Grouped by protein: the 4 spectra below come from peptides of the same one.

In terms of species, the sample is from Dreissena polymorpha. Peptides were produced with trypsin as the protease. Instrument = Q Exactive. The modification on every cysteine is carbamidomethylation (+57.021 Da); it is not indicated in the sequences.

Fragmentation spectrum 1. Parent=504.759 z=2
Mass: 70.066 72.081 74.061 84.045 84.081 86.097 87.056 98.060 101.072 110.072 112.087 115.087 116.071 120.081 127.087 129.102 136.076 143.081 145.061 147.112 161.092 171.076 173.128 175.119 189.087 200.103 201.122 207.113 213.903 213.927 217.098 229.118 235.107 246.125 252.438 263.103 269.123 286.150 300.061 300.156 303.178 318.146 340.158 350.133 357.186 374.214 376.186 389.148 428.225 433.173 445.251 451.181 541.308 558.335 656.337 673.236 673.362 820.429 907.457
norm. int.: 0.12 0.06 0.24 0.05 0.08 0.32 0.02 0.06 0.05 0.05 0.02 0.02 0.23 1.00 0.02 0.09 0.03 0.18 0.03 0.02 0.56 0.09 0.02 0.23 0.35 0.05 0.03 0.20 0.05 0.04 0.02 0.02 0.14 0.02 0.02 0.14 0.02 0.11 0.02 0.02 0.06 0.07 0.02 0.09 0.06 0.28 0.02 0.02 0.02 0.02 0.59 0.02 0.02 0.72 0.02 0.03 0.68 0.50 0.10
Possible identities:
  TSFDLAAQR [0.99]
Annotation: y1 (175.119), y2 (303.178), y3 (374.214), y4 (445.251), y5 (558.335), y6 (673.362), y7 (820.429), y8 (907.457), b2 (189.087), b4 (451.181), y2-NH3 (286.150), y3-NH3 (357.186), y4-NH3 (428.225), y5-NH3 (541.308), y6-NH3 (656.337), b2-H2O (171.076), b3-H2O (318.146), b4-H2O (433.173), a1 (74.061), a2 (161.092), int. AA-CO (115.087), int. AA (143.081), int. AQ (200.103), int. DL-CO (201.122), int. SF-CO (207.113), int. SF-H2O (217.098), int. DL (229.118), int. SF (235.107), int. FD (263.103), int. DLA (300.156), int. SFD (350.133), int. FDL (376.186), Imm-Q-NH3 (84.045), Imm-L/I (86.097), Imm-Q (101.072), Imm-R-NH3 (112.087), Imm-F (120.081)

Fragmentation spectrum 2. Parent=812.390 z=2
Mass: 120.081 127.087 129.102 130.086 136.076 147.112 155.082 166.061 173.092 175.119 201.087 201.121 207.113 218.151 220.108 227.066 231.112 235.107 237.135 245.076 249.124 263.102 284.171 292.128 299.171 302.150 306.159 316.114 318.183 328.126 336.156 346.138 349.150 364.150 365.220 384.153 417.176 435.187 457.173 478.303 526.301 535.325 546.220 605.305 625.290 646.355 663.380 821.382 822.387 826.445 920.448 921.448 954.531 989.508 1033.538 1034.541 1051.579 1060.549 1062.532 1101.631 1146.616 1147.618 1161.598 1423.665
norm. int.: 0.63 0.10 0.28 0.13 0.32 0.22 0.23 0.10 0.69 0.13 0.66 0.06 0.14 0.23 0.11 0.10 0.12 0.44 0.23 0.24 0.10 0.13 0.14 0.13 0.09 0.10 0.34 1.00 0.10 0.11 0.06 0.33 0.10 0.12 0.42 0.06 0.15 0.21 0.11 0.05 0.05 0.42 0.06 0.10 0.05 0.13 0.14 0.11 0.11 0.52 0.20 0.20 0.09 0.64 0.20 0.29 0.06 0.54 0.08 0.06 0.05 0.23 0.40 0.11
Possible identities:
  AEDFTAYYQGLFAK [0.99]
Annotation: y1 (147.112), y2 (218.151), y3 (365.220), y4 (478.303), y5 (535.325), y6 (663.380), y7 (826.445), y8 (989.508), y9 (1060.549), y10 (1161.598), b2 (201.087), b3 (316.114), y1-H2O (129.102), y1-NH3 (130.086), y2-NH3 (201.121), y6-NH3 (646.355), b5-H2O (546.220), a2 (173.092), int. AY-CO (207.113), int. ED-H2O (227.066), int. FT-H2O (231.112), int. AY (235.107), int. ED (245.076), int. FT (249.124), int. DF (263.102), int. YQ (292.128), int. QGL (299.171), int. GLF (318.183), int. TAY (336.156), int. DFT-H2O (346.138), int. YQG (349.150), int. DFT (364.150), int. DFTA (435.187), Imm-F (120.081), Imm-Y (136.076)

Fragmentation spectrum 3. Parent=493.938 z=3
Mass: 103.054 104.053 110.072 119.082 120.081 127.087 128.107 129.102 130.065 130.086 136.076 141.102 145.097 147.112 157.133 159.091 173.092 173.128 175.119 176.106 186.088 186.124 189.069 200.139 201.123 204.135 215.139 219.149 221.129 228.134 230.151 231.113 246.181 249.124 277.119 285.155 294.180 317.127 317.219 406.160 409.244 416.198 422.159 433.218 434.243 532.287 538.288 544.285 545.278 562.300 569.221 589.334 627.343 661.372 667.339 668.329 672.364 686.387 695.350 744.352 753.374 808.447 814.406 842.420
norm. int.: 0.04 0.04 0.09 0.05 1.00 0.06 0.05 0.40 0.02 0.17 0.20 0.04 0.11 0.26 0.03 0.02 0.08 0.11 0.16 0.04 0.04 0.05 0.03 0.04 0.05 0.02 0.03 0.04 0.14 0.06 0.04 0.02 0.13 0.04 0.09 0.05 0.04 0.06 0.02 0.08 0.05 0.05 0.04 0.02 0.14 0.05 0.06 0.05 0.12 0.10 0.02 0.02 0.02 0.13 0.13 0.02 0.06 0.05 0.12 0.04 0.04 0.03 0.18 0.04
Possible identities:
  TKALNSGFVQGMVK [0.99]
Annotation: y1 (147.112), y2 (246.181), y4 (434.243), y5 (562.300), y6 (661.372), y7 (808.447), b2 (230.151), b7 (672.364), b13²⁺ (667.339), y1-H2O (129.102), y1-NH3 (130.086), y5-NH3 (545.278), int. QG (186.088), int. GM (189.069), int. KA (200.139), int. LN (228.134), int. VQG (285.155), int. QGM (317.127), int. VQGM (416.198), Imm-M (104.053), Imm-F (120.081)

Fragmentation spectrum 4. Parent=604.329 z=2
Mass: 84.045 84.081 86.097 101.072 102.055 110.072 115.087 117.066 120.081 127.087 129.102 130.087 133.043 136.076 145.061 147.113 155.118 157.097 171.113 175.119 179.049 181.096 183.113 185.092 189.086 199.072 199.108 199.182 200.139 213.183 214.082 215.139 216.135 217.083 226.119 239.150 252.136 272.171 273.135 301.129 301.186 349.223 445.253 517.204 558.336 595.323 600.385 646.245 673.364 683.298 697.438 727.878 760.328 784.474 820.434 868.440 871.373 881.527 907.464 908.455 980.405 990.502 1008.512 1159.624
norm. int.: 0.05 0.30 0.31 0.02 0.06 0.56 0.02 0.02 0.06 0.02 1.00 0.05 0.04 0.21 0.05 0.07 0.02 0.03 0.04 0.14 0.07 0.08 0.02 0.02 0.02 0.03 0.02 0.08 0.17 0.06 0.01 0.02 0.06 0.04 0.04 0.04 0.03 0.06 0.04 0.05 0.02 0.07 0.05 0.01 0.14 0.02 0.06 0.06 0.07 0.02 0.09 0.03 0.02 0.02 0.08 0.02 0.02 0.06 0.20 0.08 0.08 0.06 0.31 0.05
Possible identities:
  AKTSFDLAAQR [0.90]
Annotation: y1 (175.119), y4 (445.253), y5 (558.336), y6 (673.364), y7 (820.434), y8 (907.464), y9 (1008.512), b2 (200.139), b3 (301.186), y9-H2O (990.502), b2-NH3 (183.113), prec-H2O²⁺ (595.323), Imm-Q-NH3 (84.045), Imm-K-NH3 (84.081), Imm-L/I (86.097), Imm-Q (101.072), Imm-F (120.081)

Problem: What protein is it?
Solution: Thiaminase-2/PQQC domain-containing protein (DPMN_125119, A0A9D4GTD5).

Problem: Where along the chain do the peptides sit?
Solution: TKALNSGFVQGMVK (50-63), AKTSFDLAAQR (85-95), TSFDLAAQR (87-95), AEDFTAYYQGLFAK (109-122).

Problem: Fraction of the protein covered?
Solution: Coverage 18% (39/216 residues).